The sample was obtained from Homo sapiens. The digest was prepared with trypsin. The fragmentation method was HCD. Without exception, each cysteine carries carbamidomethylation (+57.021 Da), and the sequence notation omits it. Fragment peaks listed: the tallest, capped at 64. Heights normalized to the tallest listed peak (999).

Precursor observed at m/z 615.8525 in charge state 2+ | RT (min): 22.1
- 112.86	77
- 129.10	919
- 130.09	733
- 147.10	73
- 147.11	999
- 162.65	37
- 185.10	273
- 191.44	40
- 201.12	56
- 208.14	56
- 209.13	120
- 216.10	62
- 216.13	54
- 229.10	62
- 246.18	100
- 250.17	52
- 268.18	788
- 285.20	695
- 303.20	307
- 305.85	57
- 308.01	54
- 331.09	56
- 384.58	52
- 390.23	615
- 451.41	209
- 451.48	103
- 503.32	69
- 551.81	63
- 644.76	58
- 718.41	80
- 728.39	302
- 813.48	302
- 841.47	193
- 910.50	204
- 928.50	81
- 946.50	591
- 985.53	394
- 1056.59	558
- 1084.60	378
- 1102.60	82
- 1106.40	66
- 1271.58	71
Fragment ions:
* 147.11 = y1 +K
* 246.18 = y2 +V
* 303.20 = y3 +G
* 390.23 = y4 +S
* 503.32 = y5 +I
* 718.41 = y7 +SQ
* 946.50 = y9 +PM
* 1102.60 = y10 +R
* 551.81 = y10++
* 285.20 = b2 +KR
* 728.39 = b6
* 841.47 = b7 +I
* 928.50 = b8 +S
* 985.53 = b9 +G
* 1084.60 = b10 +V
* 129.10 = y1-H2O
* 130.09 = y1-NH3
* 268.18 = b2-NH3
* 910.50 = b8-H2O
* 813.48 = a7
* 1056.59 = a10
* 201.12 = int. IS
* 216.10 = int. SQ
* 229.10 = int. PM
Best candidate: KRPMSQISGVK
Confidence in the match: confident
Modifications: none | Elemental formula: C52H95N17O15S | Theoretical neutral mass: 1229.6914 Da | Intensity explained: 85% | Bond coverage: 8 of 10 | Measured neutral mass: 1229.690 Da | Order taken from the database: P3-M4, S5-Q6